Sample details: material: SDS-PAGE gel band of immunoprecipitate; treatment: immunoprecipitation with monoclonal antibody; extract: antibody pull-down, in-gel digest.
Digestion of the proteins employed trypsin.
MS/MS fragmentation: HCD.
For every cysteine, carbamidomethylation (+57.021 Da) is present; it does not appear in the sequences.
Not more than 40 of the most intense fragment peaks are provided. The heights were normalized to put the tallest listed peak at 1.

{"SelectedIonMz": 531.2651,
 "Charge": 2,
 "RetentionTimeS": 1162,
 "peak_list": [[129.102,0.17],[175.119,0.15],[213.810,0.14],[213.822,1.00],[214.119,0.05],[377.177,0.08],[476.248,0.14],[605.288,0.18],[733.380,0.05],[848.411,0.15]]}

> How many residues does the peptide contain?
9 residues.

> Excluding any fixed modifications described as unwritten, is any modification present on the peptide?
Modifications to report: none.

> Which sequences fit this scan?
VNDKEVSDR - almost certain, 99%

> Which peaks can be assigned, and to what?
175.119 y1 | 214.119 b2 | 377.177 y3 | 476.248 y4 | 605.288 y5 | 733.380 y6 | 848.411 y7

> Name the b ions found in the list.
b2.

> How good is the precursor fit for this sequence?
The calculated m/z comes out at 531.2647, for an error of +0.7 ppm.